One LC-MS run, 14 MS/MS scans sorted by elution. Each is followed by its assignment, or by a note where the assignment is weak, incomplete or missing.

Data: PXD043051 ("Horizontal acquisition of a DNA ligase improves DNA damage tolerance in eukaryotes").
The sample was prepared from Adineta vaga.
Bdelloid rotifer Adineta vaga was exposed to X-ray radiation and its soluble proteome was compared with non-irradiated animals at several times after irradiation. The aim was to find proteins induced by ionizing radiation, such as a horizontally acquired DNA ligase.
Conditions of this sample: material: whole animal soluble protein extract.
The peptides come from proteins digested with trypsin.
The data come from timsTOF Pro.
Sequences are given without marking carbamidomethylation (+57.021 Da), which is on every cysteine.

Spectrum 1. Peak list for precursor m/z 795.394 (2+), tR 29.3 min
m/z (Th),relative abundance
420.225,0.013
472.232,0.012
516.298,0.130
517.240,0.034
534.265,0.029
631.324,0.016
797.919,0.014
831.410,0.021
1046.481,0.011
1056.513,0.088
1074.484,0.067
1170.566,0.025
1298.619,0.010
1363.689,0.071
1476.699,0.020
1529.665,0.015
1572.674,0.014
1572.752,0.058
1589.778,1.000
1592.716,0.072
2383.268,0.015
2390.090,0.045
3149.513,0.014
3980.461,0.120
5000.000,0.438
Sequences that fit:
1. KYQNPQEADPLMR, 99%
Modifications: none | Explained intensity: 61% | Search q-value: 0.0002 | Order not shown by the fragments: K1-Y2, E7-D9, P10-R13
Peaks accounted for:
y4+ 516.30
y7+ 831.41
y9+ 1056.51
y10+ 1170.57
y11+ 1298.62
b3+ 420.23
b4+ 534.27
b5+ 631.32
b9+ 1074.48
b4-NH3+ 517.24
p+ 1589.78

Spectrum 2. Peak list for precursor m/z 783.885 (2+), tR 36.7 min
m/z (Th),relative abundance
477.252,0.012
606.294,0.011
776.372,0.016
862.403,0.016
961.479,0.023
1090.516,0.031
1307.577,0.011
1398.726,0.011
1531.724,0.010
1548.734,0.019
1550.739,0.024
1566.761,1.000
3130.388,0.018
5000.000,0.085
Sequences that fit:
1. NISRDEFVEGCLK, 90%
Modifications: only the fixed ones | Explained intensity: 86% | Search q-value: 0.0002 | Order not shown by the fragments: N1-F7, G10-C11, L12-K13
Peaks accounted for:
y4+ 477.25
y5+ 606.29
b7+ 862.40
b8+ 961.48
b9+ 1090.52
b11+ 1307.58
p+ 1566.76

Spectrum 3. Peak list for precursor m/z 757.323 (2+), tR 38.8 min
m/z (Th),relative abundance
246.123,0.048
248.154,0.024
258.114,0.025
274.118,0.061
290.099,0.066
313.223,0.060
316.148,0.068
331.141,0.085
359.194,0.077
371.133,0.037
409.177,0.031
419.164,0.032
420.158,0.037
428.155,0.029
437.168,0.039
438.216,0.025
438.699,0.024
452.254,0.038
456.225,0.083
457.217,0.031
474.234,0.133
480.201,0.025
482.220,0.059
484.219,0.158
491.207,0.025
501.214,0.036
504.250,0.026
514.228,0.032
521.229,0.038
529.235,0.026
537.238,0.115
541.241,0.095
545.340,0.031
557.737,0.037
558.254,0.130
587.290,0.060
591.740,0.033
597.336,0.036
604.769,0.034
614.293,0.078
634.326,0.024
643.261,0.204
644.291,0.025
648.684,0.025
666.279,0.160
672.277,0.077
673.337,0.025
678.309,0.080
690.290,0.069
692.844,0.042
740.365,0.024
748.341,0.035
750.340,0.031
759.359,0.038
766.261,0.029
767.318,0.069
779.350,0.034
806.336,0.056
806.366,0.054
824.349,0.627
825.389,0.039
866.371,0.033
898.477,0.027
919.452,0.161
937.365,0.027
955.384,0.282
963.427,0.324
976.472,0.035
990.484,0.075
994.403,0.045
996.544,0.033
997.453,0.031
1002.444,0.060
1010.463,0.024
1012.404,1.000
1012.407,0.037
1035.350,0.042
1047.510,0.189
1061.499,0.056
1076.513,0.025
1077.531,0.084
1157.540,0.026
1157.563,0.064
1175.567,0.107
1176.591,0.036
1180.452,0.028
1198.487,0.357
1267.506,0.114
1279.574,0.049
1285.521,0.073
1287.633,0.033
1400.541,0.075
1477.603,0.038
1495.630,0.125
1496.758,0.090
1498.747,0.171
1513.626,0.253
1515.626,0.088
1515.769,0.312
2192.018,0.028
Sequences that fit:
1. LDSWGMGTECETK, 99%
Modifications: only the fixed ones | Explained intensity: 37% | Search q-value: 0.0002 | Order not shown by the fragments: C10-K13
Peaks accounted for:
y4+ 537.24
y5+ 666.28
y6+ 767.32
y7+ 824.35
y8+ 955.38
y9+ 1012.41
y10+ 1198.49
y11+ 1285.52
y11++ 643.26
y12+ 1400.54
b3+ 316.15
b6+ 690.29
y3-H2O+ 359.19
y7-H2O+ 806.34
y8-H2O+ 937.37
y9-H2O+ 994.40
y11-H2O+ 1267.51
b4-H2O+ 484.22
b5-H2O+ 541.24
b6-H2O+ 672.28
p+ 1513.63
SWG internal 331.14

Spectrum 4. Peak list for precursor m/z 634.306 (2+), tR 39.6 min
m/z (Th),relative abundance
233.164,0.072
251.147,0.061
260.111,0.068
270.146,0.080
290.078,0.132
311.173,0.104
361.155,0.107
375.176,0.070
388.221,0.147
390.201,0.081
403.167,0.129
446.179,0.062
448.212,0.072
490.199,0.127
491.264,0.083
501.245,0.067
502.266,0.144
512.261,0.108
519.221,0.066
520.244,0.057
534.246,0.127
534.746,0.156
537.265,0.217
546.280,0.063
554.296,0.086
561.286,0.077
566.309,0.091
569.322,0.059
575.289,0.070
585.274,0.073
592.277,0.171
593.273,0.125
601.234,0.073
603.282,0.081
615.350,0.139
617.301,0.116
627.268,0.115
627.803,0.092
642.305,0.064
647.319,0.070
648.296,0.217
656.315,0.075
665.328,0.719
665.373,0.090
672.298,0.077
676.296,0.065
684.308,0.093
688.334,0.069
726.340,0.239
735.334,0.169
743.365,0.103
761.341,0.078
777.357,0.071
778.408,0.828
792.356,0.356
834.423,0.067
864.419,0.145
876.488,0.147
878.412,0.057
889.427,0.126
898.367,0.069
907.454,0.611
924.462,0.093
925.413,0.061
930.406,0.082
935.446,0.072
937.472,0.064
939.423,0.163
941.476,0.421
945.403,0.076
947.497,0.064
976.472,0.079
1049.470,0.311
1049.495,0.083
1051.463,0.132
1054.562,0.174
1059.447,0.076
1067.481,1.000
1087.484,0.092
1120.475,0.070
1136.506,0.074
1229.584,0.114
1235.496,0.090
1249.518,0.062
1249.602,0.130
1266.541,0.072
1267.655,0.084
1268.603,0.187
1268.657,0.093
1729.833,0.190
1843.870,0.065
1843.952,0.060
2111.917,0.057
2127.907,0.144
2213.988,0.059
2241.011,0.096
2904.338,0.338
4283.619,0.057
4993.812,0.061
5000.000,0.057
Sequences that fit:
1. SLCEIQFNEK, 99%
Modifications: only the fixed ones | Explained intensity: 38% | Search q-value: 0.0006 | Order not shown by the fragments: S1-L2, N8-K10
Peaks accounted for:
y3+ 390.20
y4+ 537.27
y5+ 665.33
y6+ 778.41
y7+ 907.45
y8+ 1067.48
y8++ 534.25
b3+ 361.16
b4+ 490.20
b5+ 603.28
b7+ 878.41
y4-NH3+ 520.24
y5-H2O+ 647.32
y5-NH3+ 648.30
y8-H2O+ 1049.47
b5-H2O+ 585.27
a5+ 575.29
LCE internal 403.17
QFNE internal 519.22
y8++ 13C 534.75

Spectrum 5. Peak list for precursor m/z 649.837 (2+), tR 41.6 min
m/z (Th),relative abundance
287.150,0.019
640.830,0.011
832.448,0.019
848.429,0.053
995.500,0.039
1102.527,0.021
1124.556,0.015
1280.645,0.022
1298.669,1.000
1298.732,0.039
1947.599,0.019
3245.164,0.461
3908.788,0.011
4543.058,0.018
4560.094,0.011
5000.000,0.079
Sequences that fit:
1. M(+15.99)RYISSQLER, 75%
Peaks accounted for:
y7+ 832.45
b8+ 995.50
b9+ 1124.56
p-H2O++ 640.83

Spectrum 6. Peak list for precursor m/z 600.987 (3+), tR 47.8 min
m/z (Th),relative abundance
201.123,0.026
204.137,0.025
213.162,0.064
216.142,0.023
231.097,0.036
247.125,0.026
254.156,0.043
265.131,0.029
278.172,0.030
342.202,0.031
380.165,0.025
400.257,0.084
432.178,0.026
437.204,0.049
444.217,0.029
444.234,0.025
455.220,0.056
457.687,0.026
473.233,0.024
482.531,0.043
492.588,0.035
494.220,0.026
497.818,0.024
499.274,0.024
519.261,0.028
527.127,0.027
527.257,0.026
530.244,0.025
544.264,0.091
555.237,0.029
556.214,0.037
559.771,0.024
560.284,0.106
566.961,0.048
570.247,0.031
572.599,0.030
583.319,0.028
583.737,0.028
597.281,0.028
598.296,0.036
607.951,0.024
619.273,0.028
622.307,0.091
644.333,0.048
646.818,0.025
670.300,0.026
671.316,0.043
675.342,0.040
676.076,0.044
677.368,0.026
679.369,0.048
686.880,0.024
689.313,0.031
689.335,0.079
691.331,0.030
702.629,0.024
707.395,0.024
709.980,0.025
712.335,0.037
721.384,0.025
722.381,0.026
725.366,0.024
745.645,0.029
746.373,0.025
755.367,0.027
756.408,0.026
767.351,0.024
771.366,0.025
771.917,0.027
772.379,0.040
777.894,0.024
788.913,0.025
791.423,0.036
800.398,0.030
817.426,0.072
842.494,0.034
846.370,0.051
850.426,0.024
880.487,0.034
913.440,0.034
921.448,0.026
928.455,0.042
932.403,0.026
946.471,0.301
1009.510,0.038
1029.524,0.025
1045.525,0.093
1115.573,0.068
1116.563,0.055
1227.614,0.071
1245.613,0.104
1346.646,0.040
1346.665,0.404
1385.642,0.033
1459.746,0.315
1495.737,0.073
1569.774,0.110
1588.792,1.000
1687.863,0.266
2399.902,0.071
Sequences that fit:
1. LVEITEAVEKECPVGK, 99%
Modifications: only the fixed ones | Explained intensity: 55% | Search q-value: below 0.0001 | Source protein: RNA ligase domain-containing protein (XAT740_LOCUS20774, A0A814SI45) | Order not shown by the fragments: P13-V14, G15-K16
Peaks accounted for:
y2+ 204.14
y4+ 400.26
y5+ 560.28
y6+ 689.34
y7+ 817.43
y8+ 946.47
y9+ 1045.53
y10+ 1116.56
y11+ 1245.61
y12+ 1346.67
y13+ 1459.75
y14+ 1588.79
y15+ 1687.86
b2+ 213.16
b3+ 342.20
b7+ 756.41
y6-H2O+ 671.32
y7-NH3+ 800.40
y8-H2O+ 928.46
y11-H2O+ 1227.61
y13-H2O++ 721.38
TE internal 231.10

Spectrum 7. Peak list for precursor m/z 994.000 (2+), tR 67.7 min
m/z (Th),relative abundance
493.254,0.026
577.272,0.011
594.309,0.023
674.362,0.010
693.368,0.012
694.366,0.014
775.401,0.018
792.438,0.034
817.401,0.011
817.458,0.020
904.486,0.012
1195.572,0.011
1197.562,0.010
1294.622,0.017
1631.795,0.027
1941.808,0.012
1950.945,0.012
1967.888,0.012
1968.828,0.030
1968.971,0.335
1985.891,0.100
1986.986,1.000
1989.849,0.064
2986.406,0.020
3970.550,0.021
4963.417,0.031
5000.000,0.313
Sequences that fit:
1. QNLHTVVCMSPIGEVFR, 90%
Modifications: only the fixed ones | Explained intensity: 55% | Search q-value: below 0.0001 | Order not shown by the fragments: Q1-L3, C8-M9, P11-R17
Peaks accounted for:
y7+ 817.46
y8+ 904.49
y10+ 1195.57
y11+ 1294.62
y14+ 1631.80
b4+ 493.25
b5+ 594.31
b6+ 693.37
b7+ 792.44
b5-NH3+ 577.27
b7-NH3+ 775.40
p+ 1986.99

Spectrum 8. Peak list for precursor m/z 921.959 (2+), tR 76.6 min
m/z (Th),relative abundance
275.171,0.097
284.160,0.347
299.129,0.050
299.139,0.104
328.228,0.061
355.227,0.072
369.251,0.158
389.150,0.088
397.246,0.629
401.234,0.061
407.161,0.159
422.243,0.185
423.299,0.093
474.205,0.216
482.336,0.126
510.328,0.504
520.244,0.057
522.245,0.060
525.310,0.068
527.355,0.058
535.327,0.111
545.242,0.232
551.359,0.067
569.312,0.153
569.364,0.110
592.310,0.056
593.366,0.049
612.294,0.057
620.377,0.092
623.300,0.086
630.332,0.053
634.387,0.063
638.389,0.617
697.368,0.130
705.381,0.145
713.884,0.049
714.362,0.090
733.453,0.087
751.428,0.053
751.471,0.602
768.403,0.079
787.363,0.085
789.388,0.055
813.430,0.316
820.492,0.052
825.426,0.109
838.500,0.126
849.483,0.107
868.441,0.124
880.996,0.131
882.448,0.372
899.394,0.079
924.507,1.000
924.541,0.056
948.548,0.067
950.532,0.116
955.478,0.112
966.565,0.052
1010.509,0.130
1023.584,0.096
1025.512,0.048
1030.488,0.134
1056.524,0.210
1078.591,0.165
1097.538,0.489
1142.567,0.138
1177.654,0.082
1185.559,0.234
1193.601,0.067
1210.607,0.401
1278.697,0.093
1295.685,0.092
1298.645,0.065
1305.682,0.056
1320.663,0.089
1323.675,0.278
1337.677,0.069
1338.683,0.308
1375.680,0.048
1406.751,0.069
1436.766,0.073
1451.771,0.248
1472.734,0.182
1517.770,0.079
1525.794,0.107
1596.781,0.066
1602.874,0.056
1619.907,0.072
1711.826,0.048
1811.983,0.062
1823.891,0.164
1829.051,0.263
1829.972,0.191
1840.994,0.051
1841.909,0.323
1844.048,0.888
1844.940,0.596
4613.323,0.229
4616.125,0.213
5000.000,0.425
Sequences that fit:
1. YYFAIETSYGTTADLK, 90%
Modifications: none | Explained intensity: 9% | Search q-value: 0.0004 | Order not shown by the fragments: Y1-F3, G10-K16
Peaks accounted for:
y7+ 705.38
y8+ 868.44
y9+ 955.48
y10+ 1056.52
y11+ 1185.56
y12+ 1298.65
b3+ 474.21
b4+ 545.24
b6+ 787.36
y10-NH3++ 520.24
a2+ 299.14

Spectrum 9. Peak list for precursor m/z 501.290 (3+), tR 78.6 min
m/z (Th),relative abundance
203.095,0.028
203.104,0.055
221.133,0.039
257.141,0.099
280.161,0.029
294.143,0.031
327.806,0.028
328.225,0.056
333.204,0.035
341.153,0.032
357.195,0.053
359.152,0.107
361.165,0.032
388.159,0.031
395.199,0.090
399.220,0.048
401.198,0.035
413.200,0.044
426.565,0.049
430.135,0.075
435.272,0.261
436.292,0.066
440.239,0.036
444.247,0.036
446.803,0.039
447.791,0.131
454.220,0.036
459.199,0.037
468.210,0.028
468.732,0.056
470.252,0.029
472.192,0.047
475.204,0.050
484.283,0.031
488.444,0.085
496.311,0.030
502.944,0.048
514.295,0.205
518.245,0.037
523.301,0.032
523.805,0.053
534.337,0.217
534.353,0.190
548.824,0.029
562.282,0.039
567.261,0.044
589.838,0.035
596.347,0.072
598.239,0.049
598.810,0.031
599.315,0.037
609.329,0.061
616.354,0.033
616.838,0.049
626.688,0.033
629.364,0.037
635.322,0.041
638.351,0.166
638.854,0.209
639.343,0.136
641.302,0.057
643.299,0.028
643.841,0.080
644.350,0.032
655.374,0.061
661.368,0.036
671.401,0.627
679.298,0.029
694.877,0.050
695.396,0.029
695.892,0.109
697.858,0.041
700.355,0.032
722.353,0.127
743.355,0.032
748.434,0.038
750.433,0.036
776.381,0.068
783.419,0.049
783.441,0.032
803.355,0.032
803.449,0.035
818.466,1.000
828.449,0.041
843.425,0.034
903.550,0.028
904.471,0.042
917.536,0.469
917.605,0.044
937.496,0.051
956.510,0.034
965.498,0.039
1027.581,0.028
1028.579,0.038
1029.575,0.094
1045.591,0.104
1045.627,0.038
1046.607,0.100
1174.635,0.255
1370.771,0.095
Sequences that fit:
1. IITEQVFHVLFR, 99%
Modifications: none | Explained intensity: 45% | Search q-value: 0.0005 | Order not shown by the fragments: L10-R12
Peaks accounted for:
y3+ 435.27
y4+ 534.34
y5+ 671.40
y6+ 818.47
y7+ 917.54
y8+ 1045.59
y8++ 523.30
y9+ 1174.64
y10++ 638.35
y11++ 694.88
b3+ 328.23
y8-NH3+ 1028.58
y11-H2O+ 1370.77
b11-H2O++ 655.37
y10++ 13C 638.85

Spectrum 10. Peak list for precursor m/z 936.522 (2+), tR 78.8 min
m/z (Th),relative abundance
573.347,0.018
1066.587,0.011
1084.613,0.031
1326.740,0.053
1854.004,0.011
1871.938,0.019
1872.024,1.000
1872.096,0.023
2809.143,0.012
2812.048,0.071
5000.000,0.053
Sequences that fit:
1. AVFIDLEPSVIDEIRR, 60%
Peaks accounted for:
y4+ 573.35
y9+ 1084.61
y11+ 1326.74
y9-H2O+ 1066.59
p+ 1872.02

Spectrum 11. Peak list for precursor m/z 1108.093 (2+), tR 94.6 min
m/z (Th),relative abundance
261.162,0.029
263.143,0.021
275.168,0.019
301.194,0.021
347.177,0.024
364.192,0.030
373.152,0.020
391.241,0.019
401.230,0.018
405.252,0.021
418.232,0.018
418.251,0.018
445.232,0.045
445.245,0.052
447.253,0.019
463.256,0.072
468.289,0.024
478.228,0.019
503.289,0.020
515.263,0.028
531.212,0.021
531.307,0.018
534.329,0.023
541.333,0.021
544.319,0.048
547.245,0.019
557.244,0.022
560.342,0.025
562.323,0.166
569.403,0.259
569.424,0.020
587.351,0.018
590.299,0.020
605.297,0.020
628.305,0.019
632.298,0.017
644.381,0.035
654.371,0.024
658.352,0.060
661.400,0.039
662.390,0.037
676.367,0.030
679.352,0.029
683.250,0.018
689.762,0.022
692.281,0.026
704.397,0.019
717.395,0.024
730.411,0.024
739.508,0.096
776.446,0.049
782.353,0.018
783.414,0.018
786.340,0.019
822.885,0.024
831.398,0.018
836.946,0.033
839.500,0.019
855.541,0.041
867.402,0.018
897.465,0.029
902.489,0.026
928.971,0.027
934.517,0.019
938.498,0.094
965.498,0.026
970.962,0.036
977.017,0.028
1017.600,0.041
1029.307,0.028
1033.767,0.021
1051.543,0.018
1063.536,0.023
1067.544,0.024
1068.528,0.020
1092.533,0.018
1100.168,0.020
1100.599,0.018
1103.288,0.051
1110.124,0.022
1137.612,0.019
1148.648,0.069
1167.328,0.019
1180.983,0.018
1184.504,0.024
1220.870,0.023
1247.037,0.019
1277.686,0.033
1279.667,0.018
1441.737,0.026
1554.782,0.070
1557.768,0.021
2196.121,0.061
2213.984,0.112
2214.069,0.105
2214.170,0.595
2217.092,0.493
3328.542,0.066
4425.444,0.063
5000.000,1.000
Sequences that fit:
1. YVTVVVNYEMYDGIPLLVK, 99%
Modifications: none | Explained intensity: 21% | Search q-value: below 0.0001 | Order not shown by the fragments: Y1-V2, N7-Y8, Y11-D12, G13-I14, P15-K19
Peaks accounted for:
y5+ 569.40
y7+ 739.51
y9+ 1017.60
y10+ 1148.65
y11+ 1277.69
y13+ 1554.78
y17++ 977.02
b2+ 263.14
b3+ 364.19
b4+ 463.26
b5+ 562.32
b6+ 661.40
b8+ 938.50
b9+ 1067.54
b4-H2O+ 445.25
b5-H2O+ 544.32
a5+ 534.33

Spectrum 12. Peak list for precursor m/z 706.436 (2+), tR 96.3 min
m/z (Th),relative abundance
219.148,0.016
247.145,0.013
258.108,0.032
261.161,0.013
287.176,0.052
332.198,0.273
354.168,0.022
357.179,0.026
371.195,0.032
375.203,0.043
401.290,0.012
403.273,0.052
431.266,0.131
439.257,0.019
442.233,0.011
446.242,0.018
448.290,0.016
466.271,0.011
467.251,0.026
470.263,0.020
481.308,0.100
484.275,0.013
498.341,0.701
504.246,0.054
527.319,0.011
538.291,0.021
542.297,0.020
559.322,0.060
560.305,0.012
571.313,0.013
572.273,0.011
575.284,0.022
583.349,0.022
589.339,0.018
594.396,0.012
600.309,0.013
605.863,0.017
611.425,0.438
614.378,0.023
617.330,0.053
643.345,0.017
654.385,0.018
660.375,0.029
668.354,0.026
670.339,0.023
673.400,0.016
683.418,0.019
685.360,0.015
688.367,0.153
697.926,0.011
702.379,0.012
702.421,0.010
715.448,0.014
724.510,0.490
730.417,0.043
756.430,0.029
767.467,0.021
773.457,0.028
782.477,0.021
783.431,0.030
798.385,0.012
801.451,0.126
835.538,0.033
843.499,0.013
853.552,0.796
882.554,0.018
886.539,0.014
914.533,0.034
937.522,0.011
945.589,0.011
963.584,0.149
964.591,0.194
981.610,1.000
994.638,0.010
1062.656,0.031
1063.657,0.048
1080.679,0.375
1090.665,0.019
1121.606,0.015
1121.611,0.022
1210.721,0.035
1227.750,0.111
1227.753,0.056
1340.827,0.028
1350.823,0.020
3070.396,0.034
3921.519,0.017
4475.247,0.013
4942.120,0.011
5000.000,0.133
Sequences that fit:
1. VLFAQELLPLLR, 99%
Modifications: none | Explained intensity: 68% | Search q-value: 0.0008 | Order not shown by the fragments: V1-A4, L10-R12
Peaks accounted for:
y3+ 401.29
y4+ 498.34
y5+ 611.43
y6+ 724.51
y7+ 853.55
y8+ 981.61
b4+ 431.27
b5+ 559.32
b6+ 688.37
b7+ 801.45
b8+ 914.53
y5-NH3+ 594.40
y7-H2O+ 835.54
y8-NH3+ 964.59
b5-NH3+ 542.30
a4+ 403.27
a6+ 660.38
a7+ 773.46
a8+ 886.54
p-NH3++ 697.93
QE internal 258.11
LF internal 261.16
LFA internal 332.20
QEL internal 371.20
AQEL internal 442.23
QELL internal 484.28

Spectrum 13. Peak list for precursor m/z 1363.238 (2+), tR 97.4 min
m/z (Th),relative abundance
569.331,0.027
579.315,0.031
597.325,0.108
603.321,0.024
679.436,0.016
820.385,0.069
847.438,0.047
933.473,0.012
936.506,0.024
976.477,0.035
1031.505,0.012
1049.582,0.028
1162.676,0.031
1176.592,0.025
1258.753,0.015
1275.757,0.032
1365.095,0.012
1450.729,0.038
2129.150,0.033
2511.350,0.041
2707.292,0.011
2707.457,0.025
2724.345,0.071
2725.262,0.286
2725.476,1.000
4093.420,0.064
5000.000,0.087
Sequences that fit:
1. TLGPEVPELIILPVYSALPSEMQTK, 90%
Modifications: none | Explained intensity: 68% | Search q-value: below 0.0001 | Order not shown by the fragments: T1-L2, G3-V6, P7-L9, P13-A17, P19-K25
Peaks accounted for:
y7+ 820.39
y8+ 933.47
y13+ 1450.73
y19+ 2129.15
y23+ 2511.35
b6+ 597.33
b9+ 936.51
b10+ 1049.58
b11+ 1162.68
b12+ 1275.76
b6-H2O+ 579.32
a6+ 569.33
p+ 2725.48
PELIIL internal 679.44

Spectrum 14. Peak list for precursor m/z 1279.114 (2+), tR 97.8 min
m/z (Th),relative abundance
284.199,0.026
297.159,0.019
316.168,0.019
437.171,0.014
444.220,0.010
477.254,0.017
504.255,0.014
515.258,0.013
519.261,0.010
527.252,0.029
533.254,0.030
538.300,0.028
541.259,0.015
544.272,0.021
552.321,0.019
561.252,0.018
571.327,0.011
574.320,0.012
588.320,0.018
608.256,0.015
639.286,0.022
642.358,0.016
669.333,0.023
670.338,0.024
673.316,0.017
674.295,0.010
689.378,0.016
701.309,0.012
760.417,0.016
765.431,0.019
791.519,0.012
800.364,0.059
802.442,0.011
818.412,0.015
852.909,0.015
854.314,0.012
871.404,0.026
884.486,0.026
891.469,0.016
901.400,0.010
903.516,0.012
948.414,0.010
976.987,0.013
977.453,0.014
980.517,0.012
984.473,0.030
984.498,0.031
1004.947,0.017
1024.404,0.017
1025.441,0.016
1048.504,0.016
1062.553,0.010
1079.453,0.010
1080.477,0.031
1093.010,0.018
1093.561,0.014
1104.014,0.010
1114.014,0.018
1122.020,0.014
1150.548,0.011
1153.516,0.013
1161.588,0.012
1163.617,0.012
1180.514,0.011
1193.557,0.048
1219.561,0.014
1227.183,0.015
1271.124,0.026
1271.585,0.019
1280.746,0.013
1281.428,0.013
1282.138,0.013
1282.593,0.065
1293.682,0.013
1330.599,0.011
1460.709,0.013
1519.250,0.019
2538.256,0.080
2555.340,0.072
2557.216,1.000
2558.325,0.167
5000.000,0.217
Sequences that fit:
1. AGSVQTEDQYLFAYLAMMDYIK, 90%
Modifications: none | Explained intensity: 9% | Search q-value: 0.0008 | Order not shown by the fragments: A1-V4, Q5-T6, D8-Y10, L11-Y14, M18-K22
Peaks accounted for:
y5+ 669.33
y6+ 800.36
y7+ 871.40
y8+ 984.50
y18++ 1122.02
b6+ 544.27
b7+ 673.32
b10+ 1079.45
y12-H2O+ 1460.71
b4-H2O+ 297.16
b6-NH3+ 527.25